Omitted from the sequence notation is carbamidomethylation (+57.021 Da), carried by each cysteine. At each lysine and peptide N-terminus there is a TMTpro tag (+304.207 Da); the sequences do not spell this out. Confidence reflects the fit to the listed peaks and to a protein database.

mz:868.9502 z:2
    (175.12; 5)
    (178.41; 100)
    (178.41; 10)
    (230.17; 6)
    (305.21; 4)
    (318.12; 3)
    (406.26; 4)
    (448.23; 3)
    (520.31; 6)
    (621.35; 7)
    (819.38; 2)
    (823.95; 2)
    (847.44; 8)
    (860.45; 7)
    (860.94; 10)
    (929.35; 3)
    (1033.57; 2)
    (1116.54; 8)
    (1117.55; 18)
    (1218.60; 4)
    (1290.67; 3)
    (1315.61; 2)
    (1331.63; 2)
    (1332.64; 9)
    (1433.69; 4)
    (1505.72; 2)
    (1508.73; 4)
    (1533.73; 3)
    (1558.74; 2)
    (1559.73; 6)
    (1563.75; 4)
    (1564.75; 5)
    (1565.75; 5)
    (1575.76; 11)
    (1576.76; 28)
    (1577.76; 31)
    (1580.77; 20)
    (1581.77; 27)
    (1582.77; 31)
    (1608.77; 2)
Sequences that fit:
#1 TNTPSINQELCR, probability 0.90
PTMs: only the fixed ones
Elemental formula: C65[13C]7H122N20[15N]2O25S
Calculated mass: 1735.8848 Da
Precursor mass error: +0.6 ppm
Share of listed intensity explained: 11%
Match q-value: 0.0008
Observed mass: 1735.886 Da
Residues the ladder does not order: P4-I6, N7-E9, L10-C11
Fragment annotation: 175.12 (y1 +R) | 448.23 (y3 +LC) | 819.38 (y6 +NQE) | 1116.54 (y9 +PSI) | 1331.63 (y11 +NT) | 406.26 (b1 +T) | 520.31 (b2 +N) | 621.35 (b3 +T) | 318.12 (y2-NH3) | 305.21 (whole tag)

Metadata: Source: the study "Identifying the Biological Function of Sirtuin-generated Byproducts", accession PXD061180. The analysed material came from Homo sapiens. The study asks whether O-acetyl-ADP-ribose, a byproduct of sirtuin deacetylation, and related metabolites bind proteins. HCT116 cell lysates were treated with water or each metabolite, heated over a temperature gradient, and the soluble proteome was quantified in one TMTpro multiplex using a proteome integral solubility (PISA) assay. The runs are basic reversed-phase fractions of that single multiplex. Protease used: trypsin. Acquired on Orbitrap Fusion Lumos with HCD.